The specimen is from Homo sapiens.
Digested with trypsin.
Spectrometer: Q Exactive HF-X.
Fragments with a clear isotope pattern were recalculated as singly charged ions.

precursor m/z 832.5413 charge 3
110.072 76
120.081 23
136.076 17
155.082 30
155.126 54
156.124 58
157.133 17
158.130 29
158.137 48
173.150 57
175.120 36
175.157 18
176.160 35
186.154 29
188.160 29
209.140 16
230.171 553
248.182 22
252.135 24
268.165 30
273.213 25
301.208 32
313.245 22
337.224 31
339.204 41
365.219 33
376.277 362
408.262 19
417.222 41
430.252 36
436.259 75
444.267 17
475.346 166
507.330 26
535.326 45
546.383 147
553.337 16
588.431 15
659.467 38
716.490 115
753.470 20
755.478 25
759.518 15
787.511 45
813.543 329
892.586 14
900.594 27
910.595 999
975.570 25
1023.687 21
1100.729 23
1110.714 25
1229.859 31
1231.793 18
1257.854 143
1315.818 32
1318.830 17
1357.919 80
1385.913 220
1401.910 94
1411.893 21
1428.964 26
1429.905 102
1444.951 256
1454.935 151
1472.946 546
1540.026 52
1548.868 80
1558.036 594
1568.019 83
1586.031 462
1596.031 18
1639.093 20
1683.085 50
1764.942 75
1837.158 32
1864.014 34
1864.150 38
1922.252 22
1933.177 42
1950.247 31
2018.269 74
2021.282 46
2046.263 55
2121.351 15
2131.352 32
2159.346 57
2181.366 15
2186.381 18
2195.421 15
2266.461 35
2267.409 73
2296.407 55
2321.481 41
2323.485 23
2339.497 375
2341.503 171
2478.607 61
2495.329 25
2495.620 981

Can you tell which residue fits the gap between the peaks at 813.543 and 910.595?
Difference 97.052, in line with proline (P) (residue mass 97.053).

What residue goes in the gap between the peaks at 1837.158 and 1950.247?
Observed 113.089, residue mass 113.084, matched to leucine or isoleucine (L/I).

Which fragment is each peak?
155.082 internal PG, 230.171 intact tag, 252.135 internal PPG, 268.165 internal PGL, 273.213 a1, 301.208 b1, 339.204 internal PGLA, 365.219 internal LPPG, 376.277 y1, 430.252 b2, 436.259 internal PPGLA, 475.346 y2, 535.326 internal PPGLAV, 546.383 y3, 659.467 y4, 716.490 y5, 759.518 a3, 787.511 b3, 813.543 y6, 900.594 b4, 910.595 y7, 1023.687 y8, 1110.714 y9, 1229.859 a5, 1257.854 b5, 1357.919 a6, 1385.913 b6, 1444.951 a7, 1454.935 b7-H2O, 1472.946 b7, 1558.036 a8, 1568.019 b8-H2O, 1586.031 b8, 1596.031 y11, 1683.085 b9, 1837.158 b11, 1922.252 a12, 1950.247 b12, 2021.282 b13, 2195.421 y14, 2495.620 prec

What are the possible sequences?
(tmt)-AEK(tmt)LK(tmt)QSLPPGLAVK(tmt)
Reliability: 99%

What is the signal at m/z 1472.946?
That peak, m/z 1472.946, is b7: the first 7 residues (AEKLKQS), charge 1+.